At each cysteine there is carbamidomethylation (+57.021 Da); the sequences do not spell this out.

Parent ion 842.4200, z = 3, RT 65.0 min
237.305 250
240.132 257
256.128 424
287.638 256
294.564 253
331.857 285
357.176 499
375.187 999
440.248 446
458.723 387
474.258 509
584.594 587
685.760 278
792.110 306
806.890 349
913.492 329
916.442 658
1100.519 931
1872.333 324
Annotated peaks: {"916.44": "y10+", "458.72": "y10++", "1100.52": "y12+ +PS", "806.89": "y17++", "375.19": "b3+ +SSK(+72.02)", "474.26": "b4+ +V", "913.49": "b9+", "357.18": "b3-H2O+", "240.13": "internal APA", "256.13": "internal PSA", "440.25": "internal PSALA"}
Proposed peptide: SSK(+72.02)VPSALAPASQEPSPAASAEADGK [tentative, 40%]

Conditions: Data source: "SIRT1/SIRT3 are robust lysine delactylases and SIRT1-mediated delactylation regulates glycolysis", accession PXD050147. The sample is from Homo sapiens. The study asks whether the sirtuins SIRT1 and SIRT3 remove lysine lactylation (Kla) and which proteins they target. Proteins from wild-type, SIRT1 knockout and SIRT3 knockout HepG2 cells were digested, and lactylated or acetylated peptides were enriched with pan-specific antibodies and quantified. Sample conditions: strain: HepG2; material: cells; health: hepatoblastoma; genotype: SIRT1 knockout; extract: lysine lactylation peptide enrichment (pan anti-Kla). Proteins were digested with trypsin. Spectra from Q Exactive HF, fragmentation method HCD.